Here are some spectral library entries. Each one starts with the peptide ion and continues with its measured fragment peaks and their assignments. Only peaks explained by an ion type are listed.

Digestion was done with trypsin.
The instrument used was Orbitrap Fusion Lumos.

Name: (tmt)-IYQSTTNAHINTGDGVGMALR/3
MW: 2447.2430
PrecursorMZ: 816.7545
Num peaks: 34
110.071 90 H immonium
175.118 22 y(1)
181.108 7 AH-CO internal
209.103 7 AH internal
216.097 8 QS internal
223.155 13 HI-CO internal
230.170 46 tag ion
251.149 6 HI internal
315.259 22 a(1)
342.213 8 y(3)-NH3
343.254 24 b(1)
506.317 25 b(2)
547.301 13 y(5)
634.375 31 b(3)
703.391 100 y(7)
721.407 26 b(4)
804.445 11 b(5)-H2O
822.456 22 b(5)
875.440 22 y(9)
905.493 34 b(6)-H2O
923.504 22 b(6)
976.487 27 y(10)
1009.551 10 a(7)
1019.538 8 b(7)-H2O
1037.546 50 b(7)
1073.507 17 y(11)-NH3
1080.586 10 a(8)
1090.530 78 y(11)
1108.583 87 b(8)
1203.613 41 y(12)
1217.645 9 a(9)
1245.642 19 b(9)
1340.675 9 y(13)
1472.767 7 b(11)
Certainty: near certain

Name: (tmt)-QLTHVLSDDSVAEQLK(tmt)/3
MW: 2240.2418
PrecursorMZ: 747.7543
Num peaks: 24
110.071 29 H immonium
203.066 4 SD internal
230.170 26 tag ion
358.228 14 b(1)
376.275 40 y(1)
471.312 15 b(2)
489.359 24 y(2)
554.350 16 b(3)-H2O
572.360 53 b(3)
600.391 6 y(3)-NH3
617.418 11 y(3)
681.423 27 a(4)
691.408 21 b(4)-H2O
709.418 100 b(4)
780.492 9 a(5)
808.487 30 b(5)
817.497 23 y(5)
916.566 4 y(6)
921.571 8 b(6)
990.591 5 b(7)-H2O
1123.631 5 b(8)
1238.656 9 b(9)
1307.678 10 b(10)-H2O
1325.688 7 b(10)
Certainty: near certain

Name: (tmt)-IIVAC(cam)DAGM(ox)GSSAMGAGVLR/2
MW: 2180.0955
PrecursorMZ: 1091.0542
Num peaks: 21
175.118 25 y(1)
230.170 95 tag ion
315.258 59 a(1)
343.254 100 b(1)
456.338 91 b(2)
515.328 12 y(5)
555.406 54 b(3)
572.348 12 y(6)
626.443 27 b(4)
774.427 14 y(8)
861.458 13 y(9)
901.501 34 b(6)
1005.514 32 y(11)
1059.056 85 p-CH4SO^2
1145.576 19 y(13)-CH4SO
1216.610 70 y(14)-CH4SO
1280.609 13 y(14)
1491.666 16 y(16)-CH4SO
1562.701 31 y(17)-CH4SO
1661.771 27 y(18)-CH4SO
1774.862 22 y(19)-CH4SO
Certainty: near certain